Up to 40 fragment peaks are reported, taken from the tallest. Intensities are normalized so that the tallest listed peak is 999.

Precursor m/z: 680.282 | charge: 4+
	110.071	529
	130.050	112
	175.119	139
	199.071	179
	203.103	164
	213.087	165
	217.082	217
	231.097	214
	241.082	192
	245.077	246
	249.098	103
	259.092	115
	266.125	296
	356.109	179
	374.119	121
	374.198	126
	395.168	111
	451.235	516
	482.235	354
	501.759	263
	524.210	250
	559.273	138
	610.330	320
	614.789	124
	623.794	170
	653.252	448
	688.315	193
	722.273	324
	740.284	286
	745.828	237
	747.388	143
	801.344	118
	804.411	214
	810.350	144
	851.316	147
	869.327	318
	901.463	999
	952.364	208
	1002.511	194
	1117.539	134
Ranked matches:
#1 HQEEESETEEDEEDTPGHKSGYR: 99%
Modified residues: none
Molecular formula: C109H160N32O50
Calculated mass: 2717.0961 Da
Intensity explained: 99%
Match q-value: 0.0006
Precursor neutral mass: 2717.099 Da
Identified fragments: 110.07 = imm H, 175.12 = y1, 199.07 = int. ES-H2O, 203.10 = int. ET-CO, 213.09 = int. ET-H2O, 217.08 = int. ES, 231.10 = int. ET, 241.08 = int. EE-H2O, 245.08 = int. ED, 249.10 = b2-NH3, 259.09 = int. EE, 266.13 = b2, 356.11 = int. EED-H2O, 374.12 = int. EED, 374.20 = y6 2+, 395.17 = b3, 451.24 = y8 2+, 482.24 = y4, 501.76 = y9 2+, 524.21 = b4, 559.27 = y10 2+, 610.33 = y5, 614.79 = y11-H2O 2+, 623.79 = y11 2+, 653.25 = b5, 688.32 = y12 2+, 722.27 = b6-H2O, 740.28 = b6, 745.83 = y13 2+, 747.39 = y6, 801.34 = y14-H2O 2+, 804.41 = y7, 810.35 = y14 2+, 851.32 = b7-H2O, 869.33 = b7, 901.46 = y8, 952.36 = b8-H2O, 1002.51 = y9, 1117.54 = y10

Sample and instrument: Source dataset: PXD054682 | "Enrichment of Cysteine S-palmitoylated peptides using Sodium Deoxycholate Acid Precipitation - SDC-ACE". Organisms in this study: Acyrthosiphon pisum and Mus musculus. Sample conditions: material: tissue membrane protein fraction (pooled TMT mix of six tissues); tmt channels: kidney, heart, brain, liver, brown adipose tissue, white adipose tissue (2 replicates each), tissue mixture; extract: SDC-ACE enriched de-palmitoylated peptides; method: TMTpro labelling, high pH RP fractionation, Orbitrap Exploris 480, HCD; fraction: high pH fraction 01. The peptides result from digestion with trypsin. Fragmentation: HCD.